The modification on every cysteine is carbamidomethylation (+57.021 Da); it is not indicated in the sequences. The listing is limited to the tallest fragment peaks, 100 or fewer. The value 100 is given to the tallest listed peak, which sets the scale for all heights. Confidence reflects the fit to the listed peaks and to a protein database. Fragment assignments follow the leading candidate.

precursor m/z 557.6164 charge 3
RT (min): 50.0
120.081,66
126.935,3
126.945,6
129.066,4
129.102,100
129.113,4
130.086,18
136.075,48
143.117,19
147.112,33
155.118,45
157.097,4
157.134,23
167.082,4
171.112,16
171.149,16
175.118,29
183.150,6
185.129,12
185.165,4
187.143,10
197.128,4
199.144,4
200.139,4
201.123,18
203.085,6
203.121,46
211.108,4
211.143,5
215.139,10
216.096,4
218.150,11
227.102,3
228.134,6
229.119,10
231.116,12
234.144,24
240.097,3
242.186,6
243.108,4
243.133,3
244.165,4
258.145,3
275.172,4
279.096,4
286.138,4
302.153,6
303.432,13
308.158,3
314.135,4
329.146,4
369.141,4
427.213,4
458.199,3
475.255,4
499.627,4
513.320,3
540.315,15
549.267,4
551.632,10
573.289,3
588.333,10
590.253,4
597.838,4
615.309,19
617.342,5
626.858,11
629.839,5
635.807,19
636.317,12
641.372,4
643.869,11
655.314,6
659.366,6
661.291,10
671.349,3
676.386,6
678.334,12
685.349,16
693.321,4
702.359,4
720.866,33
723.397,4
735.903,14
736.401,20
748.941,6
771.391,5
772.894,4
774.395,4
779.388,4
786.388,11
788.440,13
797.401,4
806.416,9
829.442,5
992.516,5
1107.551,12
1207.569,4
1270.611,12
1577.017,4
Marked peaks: 147.112 y1, 234.144 y2, 678.334 y6, 806.416 y7, 992.516 y9, 1107.551 y10, 1270.611 y11, 635.807 y11^2+, 685.349 y12^2+, 720.866 y13^2+, 786.388 y14^2+, 231.116 b2, 302.153 b3, 129.102 y1-H2O, 130.086 y1-NH3, 661.291 b6-H2O, 203.121 a2, 136.075 imm(Y)
Hits:
1. VMAVYDSVKDITDSK	very high
Precursor mass error: +2.4 ppm
Intensity explained: 39%
Order taken from the database: S7-V8, D10-D13

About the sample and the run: Proteins were digested with trypsin. The technique used to fragment the peptides was HCD.